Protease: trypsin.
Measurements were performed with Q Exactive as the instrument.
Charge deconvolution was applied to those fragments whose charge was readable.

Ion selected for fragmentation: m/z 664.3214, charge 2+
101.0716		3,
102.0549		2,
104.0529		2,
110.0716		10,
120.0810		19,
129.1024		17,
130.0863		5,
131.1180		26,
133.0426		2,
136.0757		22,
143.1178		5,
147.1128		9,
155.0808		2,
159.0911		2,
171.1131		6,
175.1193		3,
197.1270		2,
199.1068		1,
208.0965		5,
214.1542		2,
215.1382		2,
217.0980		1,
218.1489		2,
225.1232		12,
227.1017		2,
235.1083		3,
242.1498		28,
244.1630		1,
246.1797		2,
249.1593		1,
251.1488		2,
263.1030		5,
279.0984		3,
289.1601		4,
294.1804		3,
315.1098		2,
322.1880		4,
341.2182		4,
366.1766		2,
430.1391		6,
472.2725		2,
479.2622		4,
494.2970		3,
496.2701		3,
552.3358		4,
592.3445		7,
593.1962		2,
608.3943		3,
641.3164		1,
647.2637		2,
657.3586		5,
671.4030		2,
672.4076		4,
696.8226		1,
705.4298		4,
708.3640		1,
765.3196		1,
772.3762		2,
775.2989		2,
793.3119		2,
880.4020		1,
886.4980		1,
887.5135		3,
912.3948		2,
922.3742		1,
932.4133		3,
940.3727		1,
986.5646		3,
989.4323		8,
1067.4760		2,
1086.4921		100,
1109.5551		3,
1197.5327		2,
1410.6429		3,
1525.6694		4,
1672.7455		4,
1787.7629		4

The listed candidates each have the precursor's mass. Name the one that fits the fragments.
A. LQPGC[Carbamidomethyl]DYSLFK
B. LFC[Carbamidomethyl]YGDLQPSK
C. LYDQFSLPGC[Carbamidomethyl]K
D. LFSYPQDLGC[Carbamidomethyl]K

Option A. Totals of matched b and y ions: 9 for A, 2 for B, 1 for C and 2 for D.

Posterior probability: 0.99
Peak annotations: 101.0716 is Imm-Q | 120.0810 is Imm-F | 129.1024 is y1-18 | 130.0863 is y1-17 | 133.0426 is Imm-C(cam) | 136.0757 is Imm-Y | 147.1128 is y1 | 155.0808 is internal-PG | 214.1542 is a2 | 225.1232 is b2-17 | 242.1498 is b2 | 279.0984 is internal-DY | 294.1804 is y2 | 315.1098 is internal-PGC[Carbamidomethyl] | 430.1391 is internal-PGC[Carbamidomethyl]D | 494.2970 is y4 | 657.3586 is y5 | 772.3762 is y6 | 932.4133 is y7 | 989.4323 is y8 | 1086.4921 is y9 | 1197.5327 is y10-17